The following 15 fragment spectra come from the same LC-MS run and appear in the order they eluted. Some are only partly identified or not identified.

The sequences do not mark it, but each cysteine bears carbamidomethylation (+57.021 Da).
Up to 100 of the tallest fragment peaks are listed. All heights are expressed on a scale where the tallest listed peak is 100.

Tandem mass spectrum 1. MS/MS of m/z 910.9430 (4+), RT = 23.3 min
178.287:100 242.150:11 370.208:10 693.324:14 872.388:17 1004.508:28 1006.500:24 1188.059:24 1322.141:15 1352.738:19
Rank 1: ATYHGNIDKPAVTCTPNPQRNDSVPTLAQMTDK [0.60]
Fragment ions: 693.324 is y6, 872.388 is b8, 1004.508 is y9, 1006.500 is y18^2+

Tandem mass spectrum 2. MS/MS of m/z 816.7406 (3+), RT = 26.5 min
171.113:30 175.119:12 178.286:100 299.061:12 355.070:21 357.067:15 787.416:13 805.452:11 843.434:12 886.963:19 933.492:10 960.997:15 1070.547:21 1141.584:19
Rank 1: LGADGDFAQGYVIAHEVGHHVQK [0.90]
Chemical formula: C109H162N32O33; Calculated mass: 2447.1982 Da; Intensity explained: 36%; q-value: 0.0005; Order taken from the database: L1-G2, A3-F7, A8-Q9, G10-I13, E16-K23
Fragment ions: 171.113 is b2, 787.416 is y14^2+, 886.963 is y16^2+, 933.492 is y8, 1070.547 is y9, 1141.584 is y10

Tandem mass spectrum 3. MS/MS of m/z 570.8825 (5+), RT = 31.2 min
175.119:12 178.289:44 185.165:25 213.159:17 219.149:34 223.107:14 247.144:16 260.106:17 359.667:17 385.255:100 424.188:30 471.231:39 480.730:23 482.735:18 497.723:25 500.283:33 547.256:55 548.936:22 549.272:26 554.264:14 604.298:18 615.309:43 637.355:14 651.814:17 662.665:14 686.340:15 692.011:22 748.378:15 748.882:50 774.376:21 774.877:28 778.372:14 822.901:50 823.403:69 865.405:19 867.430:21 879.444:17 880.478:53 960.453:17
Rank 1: VFSAGHDIHELPSGGRDPLSYDDPLR [0.90]
Chemical formula: C125H188N36O41; Calculated mass: 2849.3733 Da; Intensity explained: 54%; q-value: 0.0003; Order taken from the database: V1-F2, S3-H9, S13-L19, P24-L25
Fragment ions: 175.119 is y1, 219.149 is a2, 247.144 is b2, 385.255 is y3, 482.735 is b9^2+, 500.283 is y4, 547.256 is b10^2+, 548.936 is y15^3+, 549.272 is y15^3+ iso1, 615.309 is y5, 662.665 is b19^3+, 774.376 is y14^2+, 774.877 is y14^2+ iso1, 778.372 is y6, 822.901 is y15^2+, 823.403 is y15^2+ iso1, 865.405 is y7, 879.444 is y16^2+

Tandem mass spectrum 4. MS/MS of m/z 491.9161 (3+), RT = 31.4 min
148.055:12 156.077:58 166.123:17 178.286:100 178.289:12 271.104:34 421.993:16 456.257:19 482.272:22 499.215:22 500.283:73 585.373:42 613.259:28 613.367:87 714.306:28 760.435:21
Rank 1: EQLDNNLANISSR [0.60]
Fragment ions: 714.306 is b6, 760.435 is y7

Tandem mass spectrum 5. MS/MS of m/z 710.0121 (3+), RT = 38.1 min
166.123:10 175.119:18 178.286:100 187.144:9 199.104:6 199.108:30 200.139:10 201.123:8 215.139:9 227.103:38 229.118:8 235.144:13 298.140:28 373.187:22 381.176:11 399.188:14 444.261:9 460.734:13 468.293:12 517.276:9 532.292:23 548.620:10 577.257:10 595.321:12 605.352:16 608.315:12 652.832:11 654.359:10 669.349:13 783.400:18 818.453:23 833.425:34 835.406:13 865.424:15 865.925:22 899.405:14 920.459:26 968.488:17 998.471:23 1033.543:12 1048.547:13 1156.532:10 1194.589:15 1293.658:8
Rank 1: PEATPFQVM[Oxidation]IVDDHPLM[Oxidation]R [0.90]
Chemical formula: C93H146N24O29S2; Calculated mass: 2127.0129 Da; Intensity explained: 49%; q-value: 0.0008; Order taken from the database: P1-E2, P5-I10, P15-M17
Fragment ions: 175.119 is y1, 199.108 is a2, 227.103 is b2, 298.140 is b3, 373.187 is int PFQ, 381.176 is b4-18, 399.188 is b4, 468.293 is y4-64, 532.292 is y4, 605.352 is y5-64, 669.349 is y5, 833.425 is y14-64^2+, 835.406 is y7-64, 865.424 is y14^2+, 865.925 is y14^2+ iso1, 899.405 is y7, 998.471 is y8, 1194.589 is y10-64, 1293.658 is y11-64

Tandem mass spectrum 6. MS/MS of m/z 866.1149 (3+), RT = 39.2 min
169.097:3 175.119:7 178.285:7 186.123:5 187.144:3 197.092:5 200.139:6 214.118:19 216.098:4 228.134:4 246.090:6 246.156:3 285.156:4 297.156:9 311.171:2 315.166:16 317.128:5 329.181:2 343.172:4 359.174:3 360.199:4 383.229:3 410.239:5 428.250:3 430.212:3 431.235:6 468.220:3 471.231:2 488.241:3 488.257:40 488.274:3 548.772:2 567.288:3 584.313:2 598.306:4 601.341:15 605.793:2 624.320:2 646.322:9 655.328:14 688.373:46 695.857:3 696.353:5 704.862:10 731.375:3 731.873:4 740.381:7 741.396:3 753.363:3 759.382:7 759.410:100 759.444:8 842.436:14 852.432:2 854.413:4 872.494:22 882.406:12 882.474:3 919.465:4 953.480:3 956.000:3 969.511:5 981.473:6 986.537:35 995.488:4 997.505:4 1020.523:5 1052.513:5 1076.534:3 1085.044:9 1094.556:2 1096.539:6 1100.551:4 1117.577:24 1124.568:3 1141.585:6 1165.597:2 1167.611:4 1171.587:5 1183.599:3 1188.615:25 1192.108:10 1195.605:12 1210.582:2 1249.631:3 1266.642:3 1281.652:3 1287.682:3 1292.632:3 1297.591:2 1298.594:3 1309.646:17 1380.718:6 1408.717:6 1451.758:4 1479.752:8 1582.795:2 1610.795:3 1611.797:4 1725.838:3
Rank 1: VNTIEERPGGAANVAMNIASLGANAR [0.99]
Chemical formula: C107H182N36O37S; Calculated mass: 2595.3187 Da; Intensity explained: 85%; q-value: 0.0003; Order taken from the database: V1-N2, P8-A11
Fragment ions: 175.119 is y1, 186.123 is a2, 197.092 is b2-17, 200.139 is int NI-28, 214.118 is b2, 216.098 is int NT, 228.134 is int NI, 246.090 is int MN, 246.156 is y2, 285.156 is int ANV, 297.156 is b3-18, 311.171 is int NTI-18, 315.166 is b3, 317.128 is int AMN, 329.181 is int NTI, 343.172 is y3-17, 359.174 is int MNI, 360.199 is y3, 410.239 is b4-18, 428.250 is b4, 430.212 is int AMNI, 431.235 is y4, 468.220 is int PGGAAN, 471.231 is y5-17, 488.257 is y5, 584.313 is y6-17, 598.306 is b12^2+, 601.341 is y6, 646.322 is b13-18^2+, 655.328 is b13^2+, 688.373 is y7, 695.857 is b14-18^2+, 696.353 is b14-17^2+, 704.862 is b14^2+, 731.375 is b15-18^2+, 731.873 is b15-17^2+, 740.381 is b15^2+, 741.396 is y8-18, 759.410 is y8, 842.436 is b7, 854.413 is b17-17^2+, 872.494 is y9, 919.465 is b18^2+, 956.000 is y20^2+, 969.511 is y10-17, 986.537 is y10, 1020.523 is y21^2+, 1076.534 is y22-17^2+, 1085.044 is y22^2+, 1100.551 is y11-17, 1117.577 is y11, 1124.568 is b11, 1141.585 is y23^2+, 1167.611 is a12, 1171.587 is y12-17, 1183.599 is y24-17^2+, 1188.615 is y12, 1192.108 is y24^2+, 1195.605 is b12, 1281.652 is a13, 1287.682 is y13, 1292.632 is b13-17, 1309.646 is b13, 1380.718 is a14, 1408.717 is b14, 1451.758 is a15, 1479.752 is b15, 1582.795 is a16, 1610.795 is b16, 1611.797 is b16 iso1

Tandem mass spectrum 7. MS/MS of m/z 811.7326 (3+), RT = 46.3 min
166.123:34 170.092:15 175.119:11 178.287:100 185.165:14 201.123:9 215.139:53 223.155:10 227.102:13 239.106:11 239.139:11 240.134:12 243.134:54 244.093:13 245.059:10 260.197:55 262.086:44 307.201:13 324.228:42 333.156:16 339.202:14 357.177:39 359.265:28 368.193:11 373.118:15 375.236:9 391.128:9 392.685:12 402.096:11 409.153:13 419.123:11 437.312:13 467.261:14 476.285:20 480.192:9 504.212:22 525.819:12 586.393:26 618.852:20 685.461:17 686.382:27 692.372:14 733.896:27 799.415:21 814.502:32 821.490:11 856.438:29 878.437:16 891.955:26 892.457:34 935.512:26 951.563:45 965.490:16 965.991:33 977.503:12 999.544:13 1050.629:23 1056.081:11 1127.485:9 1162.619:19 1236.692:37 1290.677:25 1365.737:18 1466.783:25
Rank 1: LENM[Oxidation]FANMTEGEVHEVNIVLK [0.99]
Chemical formula: C105H169N27O35S2; Calculated mass: 2432.1716 Da; Intensity explained: 59%; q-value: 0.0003; Order taken from the database: L1-E2, G11-E12, N17-I18, L20-K21
Fragment ions: 215.139 is a2, 243.134 is b2, 244.093 is int EN, 260.197 is y2, 262.086 is int NM[Oxidation], 333.156 is int FAN, 357.177 is b3, 359.265 is y3, 373.118 is int ENM[Oxidation]-18, 391.128 is int ENM[Oxidation], 409.153 is int NM[Oxidation]F, 476.285 is y8^2+, 480.192 is int NM[Oxidation]FA, 504.212 is b4, 525.819 is y9^2+, 586.393 is y5, 618.852 is y11^2+, 685.461 is y6, 733.896 is y13^2+, 799.415 is y14^2+, 814.502 is y7, 856.438 is y15^2+, 891.955 is y16^2+, 892.457 is y16^2+ iso1, 951.563 is y8, 965.490 is y17^2+, 965.991 is y17^2+ iso1, 1050.629 is y9, 1236.692 is y11, 1365.737 is y12, 1466.783 is y13

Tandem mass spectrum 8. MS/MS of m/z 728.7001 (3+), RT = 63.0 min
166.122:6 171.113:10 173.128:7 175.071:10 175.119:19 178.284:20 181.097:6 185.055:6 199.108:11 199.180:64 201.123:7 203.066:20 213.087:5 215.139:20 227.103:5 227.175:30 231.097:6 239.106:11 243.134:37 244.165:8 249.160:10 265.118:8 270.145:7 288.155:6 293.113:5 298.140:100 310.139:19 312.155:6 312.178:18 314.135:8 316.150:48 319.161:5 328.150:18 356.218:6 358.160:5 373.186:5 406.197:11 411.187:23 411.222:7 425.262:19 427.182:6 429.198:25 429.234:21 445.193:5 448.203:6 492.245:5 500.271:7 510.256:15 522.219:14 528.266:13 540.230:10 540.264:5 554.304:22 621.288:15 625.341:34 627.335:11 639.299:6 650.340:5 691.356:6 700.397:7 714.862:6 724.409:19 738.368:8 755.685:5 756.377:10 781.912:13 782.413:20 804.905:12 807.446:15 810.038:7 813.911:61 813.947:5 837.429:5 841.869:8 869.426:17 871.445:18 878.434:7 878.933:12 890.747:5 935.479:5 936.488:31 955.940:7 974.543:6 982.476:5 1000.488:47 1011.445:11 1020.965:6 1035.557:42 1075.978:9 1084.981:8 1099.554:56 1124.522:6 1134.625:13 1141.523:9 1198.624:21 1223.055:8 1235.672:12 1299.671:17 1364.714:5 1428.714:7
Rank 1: DSLLEPTETVVEM[Oxidation]VAELHR [0.99]
Chemical formula: C93H154N24O34S; Calculated mass: 2183.0780 Da; Intensity explained: 76%; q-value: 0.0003; Order taken from the database: D1-S2, P6-T7
Fragment ions: 171.113 is int VA, 173.128 is int SL-28, 175.071 is a2, 175.119 is y1, 181.097 is int PT-18, 185.055 is b2-18, 199.108 is int PT, 199.180 is int LL-28, 201.123 is int SL, 203.066 is b2, 213.087 is int TE-18, 215.139 is int LE-28, 227.103 is int EP, 227.175 is int LL, 231.097 is int TE, 243.134 is int LE, 288.155 is a3, 298.140 is b3-18, 310.139 is int EPT-18, 312.178 is y2, 316.150 is b3, 328.150 is int EPT, 356.218 is int LLE, 411.222 is b4-18, 425.262 is y3, 429.198 is int PTET, 429.234 is b4, 528.266 is int PTETV, 540.264 is b5-18, 554.304 is y4, 625.341 is y5, 627.335 is int PTETVV, 650.340 is y11^2+, 714.862 is y12^2+, 724.409 is y6, 738.368 is b7-18, 756.377 is b7, 781.912 is y14-64^2+, 782.413 is y14-64^2+ iso1, 804.905 is y14-18^2+, 807.446 is y7-64, 813.911 is y14^2+, 869.426 is y15-18^2+, 871.445 is y7, 878.434 is y15^2+, 878.933 is y15^2+ iso1, 936.488 is y8-64, 982.476 is y8-18, 1000.488 is y8, 1035.557 is y9-64, 1099.554 is y9, 1134.625 is y10-64, 1198.624 is y10, 1235.672 is y11-64, 1299.671 is y11, 1364.714 is y12-64, 1428.714 is y12

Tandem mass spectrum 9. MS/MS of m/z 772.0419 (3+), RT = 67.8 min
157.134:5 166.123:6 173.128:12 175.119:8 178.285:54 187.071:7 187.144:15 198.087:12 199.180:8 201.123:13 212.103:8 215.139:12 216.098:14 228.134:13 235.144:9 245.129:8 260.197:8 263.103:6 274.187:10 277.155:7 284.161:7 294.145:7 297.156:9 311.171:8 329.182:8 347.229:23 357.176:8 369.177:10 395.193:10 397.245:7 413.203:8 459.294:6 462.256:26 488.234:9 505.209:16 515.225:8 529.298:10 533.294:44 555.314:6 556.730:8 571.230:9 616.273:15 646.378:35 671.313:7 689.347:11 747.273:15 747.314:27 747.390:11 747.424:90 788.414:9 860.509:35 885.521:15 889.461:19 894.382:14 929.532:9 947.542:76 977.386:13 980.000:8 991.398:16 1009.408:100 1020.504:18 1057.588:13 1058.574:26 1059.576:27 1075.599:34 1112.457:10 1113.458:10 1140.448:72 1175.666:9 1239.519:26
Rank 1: YVDHTMFDMVQSLTIADSLK [0.99]
Chemical formula: C102H160N24O33S2; Calculated mass: 2313.1021 Da; Intensity explained: 72%; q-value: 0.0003; Order taken from the database: Y1-H4, L19-K20
Fragment ions: 173.128 is int SL-28, 187.071 is int AD, 187.144 is int LT-28, 198.087 is int QS-18, 201.123 is int SL, 215.139 is int LT, 216.098 is int QS, 228.134 is int VQ, 235.144 is a2, 245.129 is b2-18, 260.197 is y2, 263.103 is int FD, 311.171 is int QSL-18, 329.182 is int QSL, 347.229 is y3, 462.256 is y4, 505.209 is b8^2+, 515.225 is b4, 529.298 is y10-18^2+, 533.294 is y5, 616.273 is b5, 646.378 is y6, 747.314 is b6, 747.424 is y7, 860.509 is y8, 894.382 is b7, 929.532 is y9-18, 947.542 is y9, 991.398 is b8-18, 1009.408 is b8, 1057.588 is y10-18, 1058.574 is y10-17, 1059.576 is y10-17 iso1, 1075.599 is y10, 1112.457 is a9, 1113.458 is a9 iso1, 1140.448 is b9, 1239.519 is b10

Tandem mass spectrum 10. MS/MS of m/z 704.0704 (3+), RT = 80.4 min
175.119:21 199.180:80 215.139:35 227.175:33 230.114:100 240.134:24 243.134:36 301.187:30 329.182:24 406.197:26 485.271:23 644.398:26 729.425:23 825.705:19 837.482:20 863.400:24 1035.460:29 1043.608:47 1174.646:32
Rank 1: TAGVVGPVVGVMGTLQALEAIK [0.90]
Chemical formula: C94H164N24O28S; Calculated mass: 2109.1868 Da; Intensity explained: 57%; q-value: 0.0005; Order taken from the database: T1-G3, V5-G6, P7-G10, G13-Q16, A17-K22
Fragment ions: 215.139 is int TL, 230.114 is b3, 243.134 is int LE, 301.187 is a4, 329.182 is b4, 485.271 is b6, 644.398 is y6, 837.482 is b10, 1043.608 is y10, 1174.646 is y11

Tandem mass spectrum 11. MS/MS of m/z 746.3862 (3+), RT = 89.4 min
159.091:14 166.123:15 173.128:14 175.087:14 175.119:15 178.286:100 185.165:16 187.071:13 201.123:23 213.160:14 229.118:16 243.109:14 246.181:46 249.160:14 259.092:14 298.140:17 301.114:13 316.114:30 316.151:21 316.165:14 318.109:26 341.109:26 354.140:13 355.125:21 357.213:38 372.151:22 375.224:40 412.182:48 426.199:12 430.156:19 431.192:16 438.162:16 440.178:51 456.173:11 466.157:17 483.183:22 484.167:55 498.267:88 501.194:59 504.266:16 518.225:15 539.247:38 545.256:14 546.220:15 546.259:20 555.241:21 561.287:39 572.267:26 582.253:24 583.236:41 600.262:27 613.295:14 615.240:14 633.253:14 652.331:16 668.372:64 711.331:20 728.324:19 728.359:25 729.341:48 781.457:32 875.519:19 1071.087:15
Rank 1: [Gln->pyro-Glu]-QNDVVLVEEGATFAIGLPPER [0.90]
Chemical formula: C100H157N25O33; Calculated mass: 2236.1376 Da; Intensity explained: 25%; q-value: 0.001; Order taken from the database: Q1-D3, V7-A14, G16-L17, P18-E20
Fragment ions: 175.119 is y1, 316.114 is int EEG, 341.109 is b3, 412.182 is a4, 440.178 is b4, 498.267 is y4, 539.247 is b5, 652.331 is b6, 668.372 is y6, 781.457 is y7

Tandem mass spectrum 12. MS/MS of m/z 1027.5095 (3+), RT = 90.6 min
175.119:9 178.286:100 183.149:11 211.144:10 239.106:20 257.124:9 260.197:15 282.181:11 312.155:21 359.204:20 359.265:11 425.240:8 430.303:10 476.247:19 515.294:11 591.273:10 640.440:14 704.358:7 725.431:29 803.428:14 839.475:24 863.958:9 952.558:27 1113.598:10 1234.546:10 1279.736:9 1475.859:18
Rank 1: INPIEDM[Oxidation]PYDENGTPVDIVLNPLGVPSR [0.90]
Chemical formula: C135H214N34O46S; Calculated mass: 3079.5172 Da; Intensity explained: 38%; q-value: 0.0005; Order taken from the database: I1-T14, P15-V16, D17-V19, P22-L23, G24-V25, P26-S27
Fragment ions: 175.119 is y1, 312.155 is int PVD, 359.204 is y3, 425.240 is int PVDI, 515.294 is y5, 725.431 is y7, 839.475 is y8, 952.558 is y9, 1279.736 is y12, 1475.859 is y14

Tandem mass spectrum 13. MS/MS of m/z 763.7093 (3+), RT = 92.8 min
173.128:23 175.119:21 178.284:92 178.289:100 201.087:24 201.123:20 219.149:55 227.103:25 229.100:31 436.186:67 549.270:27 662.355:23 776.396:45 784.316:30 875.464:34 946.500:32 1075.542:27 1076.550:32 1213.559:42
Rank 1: FVPMFGMYGLAEAVNLLCEK [0.90]
Chemical formula: C105H161N23O28S3; Calculated mass: 2288.1044 Da; Intensity explained: 53%; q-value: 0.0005; Order taken from the database: F1-A11, C18-K20
Fragment ions: 201.087 is int AE, 219.149 is a2, 229.100 is int PM, 436.186 is y3, 549.270 is y4, 662.355 is y5, 776.396 is y6, 875.464 is y7, 946.500 is y8, 1075.542 is y9, 1076.550 is y9 iso1

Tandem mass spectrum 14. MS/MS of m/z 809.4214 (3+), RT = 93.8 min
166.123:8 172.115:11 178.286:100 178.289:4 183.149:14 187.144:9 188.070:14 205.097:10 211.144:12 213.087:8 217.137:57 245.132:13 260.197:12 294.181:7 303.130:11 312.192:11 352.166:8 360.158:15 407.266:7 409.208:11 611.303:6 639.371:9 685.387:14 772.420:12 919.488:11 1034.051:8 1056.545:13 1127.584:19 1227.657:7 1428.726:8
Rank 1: MLDPLTIVDMAVAHFSPVNDLK [0.90]
Chemical formula: C109H176N26O32S2; Calculated mass: 2425.2385 Da; Intensity explained: 54%; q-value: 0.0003; Order taken from the database: M1-L2, P4-D9, M10-V12, P17-D20, L21-K22
Fragment ions: 183.149 is int PL-28, 211.144 is int PL, 213.087 is int DP, 217.137 is a2, 245.132 is b2, 260.197 is y2, 294.181 is int PLT-18, 312.192 is int PLT, 360.158 is b3, 639.371 is int PLTIVD, 685.387 is y6, 772.420 is y7, 919.488 is y8, 1034.051 is y19^2+, 1056.545 is y9, 1127.584 is y10, 1428.726 is y13

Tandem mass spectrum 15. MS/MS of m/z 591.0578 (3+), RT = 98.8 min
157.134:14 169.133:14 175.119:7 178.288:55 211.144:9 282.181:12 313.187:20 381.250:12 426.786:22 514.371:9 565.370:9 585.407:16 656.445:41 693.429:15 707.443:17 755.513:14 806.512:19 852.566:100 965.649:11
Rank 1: ALQLPIAVLPVAALLLR [0.99]
Chemical formula: C85H151N21O19; Calculated mass: 1770.1495 Da; Intensity explained: 80%; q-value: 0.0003; Order taken from the database: A1-Q3, L4-A7
Fragment ions: 157.134 is a2, 175.119 is y1, 211.144 is int LP, 282.181 is int PIA, 313.187 is b3, 381.250 is int PIAV, 426.786 is y8^2+, 514.371 is y4, 565.370 is int PVAALL, 585.407 is y5, 656.445 is y6, 707.443 is b7, 755.513 is y7, 806.512 is b8, 852.566 is y8, 965.649 is y9

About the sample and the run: The origin of the sample is Escherichia coli. Experimental condition: run type: fraction series; strain: K12; material: affinity pull-down eluate from cell lysate; genotype: SPA-tagged nusG; treatment: anti-FLAG pull-down, bait NusG; extract: sulfo-SDA crosslinked tryptic peptides, peptide size exclusion fraction; fraction: SEC fraction 07. Proteolytic enzyme: trypsin. Instrument: Orbitrap Fusion Lumos.